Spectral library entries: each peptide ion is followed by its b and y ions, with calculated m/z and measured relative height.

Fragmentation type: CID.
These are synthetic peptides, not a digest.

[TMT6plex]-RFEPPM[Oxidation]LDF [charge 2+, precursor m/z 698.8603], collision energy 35
281.113 ... 1 y2;
380.221 ... 1 b4^2;
386.271 ... 3 b1;
428.748 ... 2 b5^2;
502.265 ... 10 b6^2;
533.340 ... 7 b2;
558.807 ... 7 b7^2;
616.321 ... 100 b8^2;
638.285 ... 2 y5;
662.382 ... 54 b3;
735.338 ... 35 y6;
759.435 ... 2 b4;
1003.523 ... 3 b6;
1116.607 ... 1 b7

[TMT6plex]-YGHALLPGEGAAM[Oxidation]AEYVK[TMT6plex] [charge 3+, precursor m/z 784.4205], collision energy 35
294.161 ... 4 b3^2;
329.679 ... 8 b4^2;
376.276 ... 47 y1;
384.229 ... 1 y4^2;
386.221 ... 11 b5^2;
393.234 ... 2 b1;
419.747 ... 2 y5^2;
442.763 ... 11 b6^2;
450.255 ... 3 b2;
475.344 ... 32 y2;
491.290 ... 3 b7^2;
493.265 ... 4 y6^2;
519.800 ... 7 b8^2;
528.784 ... 2 y7^2;
564.302 ... 3 y8^2;
584.322 ... 8 b9^2;
587.314 ... 7 b3;
592.813 ... 2 y9^2;
612.832 ... 9 b10^2;
638.407 ... 40 y3;
648.351 ... 29 b11^2;
657.334 ... 5 y10^2;
658.351 ... 7 b4;
683.869 ... 37 b12^2;
685.845 ... 4 y11^2;
734.371 ... 75 y12^2;
757.387 ... 57 b13^2;
767.450 ... 38 y4;
771.435 ... 18 b5;
790.913 ... 5 y13^2;
792.906 ... 12 b14^2;
838.487 ... 32 y5;
847.455 ... 2 y14^2;
857.427 ... 70 b15^2;
882.974 ... 4 y15^2;
884.519 ... 100 b6;
938.959 ... 73 b16^2;
951.503 ... 5 y16^2;
980.014 ... 5 y17^2;
981.572 ... 2 b7;
985.523 ... 17 y6;
988.493 ... 87 b17^2;
1038.593 ... 6 b8;
1056.560 ... 13 y7;
1127.597 ... 4 y8;
1167.636 ... 6 b9;
1184.618 ... 7 y9;
1224.657 ... 2 b10;
1295.695 ... 4 b11;
1313.661 ... 1 y10;
1366.732 ... 5 b12;
1370.682 ... 2 y11;
1467.735 ... 8 y12

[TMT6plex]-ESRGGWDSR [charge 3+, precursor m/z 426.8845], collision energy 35
175.119 ... 3 y1;
262.151 ... 48 y2;
301.677 ... 2 b3^2;
359.213 ... 5 b1;
377.178 ... 2 y3;
417.204 ... 3 y7^2;
451.738 ... 1 b6^2;
460.720 ... 7 y8^2;
509.251 ... 100 b7^2;
552.767 ... 3 b8^2;
659.367 ... 2 b4;
677.300 ... 1 y6

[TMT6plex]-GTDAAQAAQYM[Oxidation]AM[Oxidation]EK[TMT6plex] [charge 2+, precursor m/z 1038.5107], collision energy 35
376.276 ... 21 y1;
388.239 ... 5 b2;
503.266 ... 100 b3;
505.318 ... 10 y2;
574.303 ... 25 b4;
645.341 ... 33 b5;
652.354 ... 8 y3;
723.391 ... 11 y4;
773.399 ... 52 b6;
844.436 ... 57 b7;
870.426 ... 10 y5;
915.473 ... 55 b8;
1043.532 ... 25 b9;
1161.548 ... 18 y7;
1206.595 ... 33 b10;
1232.585 ... 25 y8;
1303.622 ... 28 y9;
1353.631 ... 16 b11;
1424.668 ... 14 b12;
1431.681 ... 13 y10;
1502.718 ... 12 y11;
1571.703 ... 6 b13;
1573.755 ... 54 y12;
1688.782 ... 2 y13;
1700.746 ... 11 b14;
1789.830 ... 4 y14

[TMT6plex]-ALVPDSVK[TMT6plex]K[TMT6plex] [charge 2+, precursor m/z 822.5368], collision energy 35
301.207 ... 15 b1;
376.276 ... 8 y1;
414.291 ... 42 b2;
460.321 ... 16 y4^2;
513.360 ... 47 b3;
517.834 ... 1 y5^2;
566.361 ... 13 y6^2;
615.895 ... 5 y7^2;
634.903 ... 3 b8^2;
672.437 ... 12 y8^2;
725.440 ... 24 b5;
733.534 ... 8 y2;
832.602 ... 3 y3;
911.540 ... 1 b7;
919.634 ... 35 y4;
1034.661 ... 2 y5;
1131.714 ... 100 y6;
1230.782 ... 10 y7;
1268.798 ... 5 b8;
1343.866 ... 10 y8

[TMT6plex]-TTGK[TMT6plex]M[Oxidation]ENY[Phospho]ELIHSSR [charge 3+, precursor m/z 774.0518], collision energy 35
243.625 ... 1 y4^2;
262.151 ... 7 y2;
300.167 ... 1 y5^2;
331.218 ... 19 b1;
349.183 ... 28 y3;
356.709 ... 2 y6^2;
423.776 ... 31 b4^2;
432.266 ... 17 b2;
486.242 ... 88 y4;
489.287 ... 9 b3;
497.294 ... 16 b5^2;
561.815 ... 59 b6^2;
599.326 ... 32 y5;
618.837 ... 27 b7^2;
664.288 ... 7 y10^2;
712.410 ... 49 y6;
740.351 ... 17 b8^2;
804.873 ... 33 b9^2;
841.453 ... 16 y7;
846.545 ... 12 b4;
861.415 ... 48 b10^2;
916.434 ... 19 y12^2;
917.957 ... 100 b11^2;
944.945 ... 26 y13^2;
986.486 ... 48 b12^2;
993.580 ... 8 b5;
995.469 ... 41 y14^2;
1030.002 ... 8 b13^2;
1073.518 ... 48 b14^2;
1084.482 ... 21 y8;
1122.623 ... 2 b6;
1198.525 ... 26 y9;
1327.568 ... 2 y10;
1474.603 ... 3 y11

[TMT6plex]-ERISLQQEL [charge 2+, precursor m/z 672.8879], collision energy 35
358.219 ... 1 b4^2;
359.213 ... 4 b1;
414.761 ... 3 b5^2;
478.790 ... 17 b6^2;
515.314 ... 4 b2;
542.819 ... 45 b7^2;
607.341 ... 100 b8^2;
628.398 ... 2 b3;
715.430 ... 3 b4;
828.514 ... 8 b5;
956.573 ... 16 b6;
986.563 ... 5 y8;
1084.631 ... 6 b7;
1213.674 ... 1 b8

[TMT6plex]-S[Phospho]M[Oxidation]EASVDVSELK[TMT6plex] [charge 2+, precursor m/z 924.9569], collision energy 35
376.276 ... 18 y1;
397.169 ... 7 b1;
489.360 ... 22 y2;
544.204 ... 1 b2;
618.402 ... 8 y3;
673.247 ... 12 b3;
705.434 ... 26 y4;
726.876 ... 1 y11^2;
744.284 ... 15 b4;
804.503 ... 59 y5;
831.316 ... 100 b5;
1018.598 ... 11 y7;
1045.411 ... 25 b7;
1105.630 ... 15 y8;
1144.479 ... 8 b8;
1176.667 ... 19 y9;
1305.710 ... 5 y10;
1360.554 ... 4 b10;
1452.745 ... 8 y11;
1473.638 ... 7 b11

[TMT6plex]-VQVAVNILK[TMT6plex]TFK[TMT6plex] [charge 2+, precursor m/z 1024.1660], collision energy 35
329.239 ... 21 b1;
376.276 ... 22 y1;
457.297 ... 60 b2;
523.344 ... 24 y2;
556.366 ... 46 b3;
604.413 ... 3 y6^2;
624.392 ... 43 y3;
627.403 ... 67 b4;
661.434 ... 12 y7^2;
710.968 ... 8 y8^2;
712.474 ... 19 b9^2;
726.471 ... 51 b5;
746.487 ... 22 y9^2;
762.997 ... 18 b10^2;
796.021 ... 6 y10^2;
836.532 ... 17 b11^2;
840.514 ... 43 b6;
860.050 ... 41 y11^2;
953.598 ... 47 b7;
981.650 ... 62 y4;
1066.682 ... 37 b8;
1094.734 ... 55 y5;
1207.818 ... 28 y6;
1321.861 ... 100 y7;
1420.929 ... 54 y8;
1423.940 ... 43 b9;
1491.966 ... 75 y9;
1524.988 ... 16 b10;
1591.035 ... 32 y10;
1672.056 ... 15 b11;
1719.093 ... 42 y11

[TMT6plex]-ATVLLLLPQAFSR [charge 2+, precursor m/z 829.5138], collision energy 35
301.207 ... 14 b1;
402.255 ... 29 b2;
409.219 ... 2 y3;
480.257 ... 3 y4;
501.323 ... 45 b3;
608.315 ... 2 y5;
614.407 ... 75 b4;
705.368 ... 100 y6;
727.492 ... 92 b5;
818.452 ... 26 y7;
840.576 ... 84 b6;
931.536 ... 76 y8;
953.660 ... 68 b7;
1044.620 ... 67 y9;
1157.704 ... 61 y10;
1178.771 ... 1 b9;
1249.808 ... 2 b10;
1256.772 ... 22 y11;
1357.820 ... 30 y12;
1483.909 ... 3 b12

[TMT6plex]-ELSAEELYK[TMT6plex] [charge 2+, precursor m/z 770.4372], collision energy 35
359.213 ... 71 b1;
376.276 ... 60 y1;
472.297 ... 50 b2;
539.339 ... 81 y2;
559.329 ... 48 b3;
591.334 ... 2 y8^2;
630.366 ... 39 b4;
652.423 ... 78 y3;
759.409 ... 64 b5;
781.466 ... 54 y4;
888.451 ... 93 b6;
910.508 ... 50 y5;
981.545 ... 54 y6;
1001.535 ... 82 b7;
1068.578 ... 100 y7;
1164.599 ... 56 b8;
1181.661 ... 81 y8

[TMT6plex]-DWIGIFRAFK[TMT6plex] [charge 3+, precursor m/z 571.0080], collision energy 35
188.642 ... 1 y1^2;
345.197 ... 23 b1;
375.745 ... 1 y4^2;
376.276 ... 34 y1;
449.279 ... 3 y5^2;
505.821 ... 2 y6^2;
523.344 ... 27 y2;
531.276 ... 11 b2;
534.332 ... 8 y7^2;
559.321 ... 24 b7^2;
590.874 ... 11 y8^2;
594.381 ... 45 y3;
644.361 ... 10 b3;
668.374 ... 7 b9^2;
683.914 ... 100 y9^2;
701.382 ... 28 b4;
814.466 ... 27 b5;
961.534 ... 5 b6;
1067.656 ... 2 y7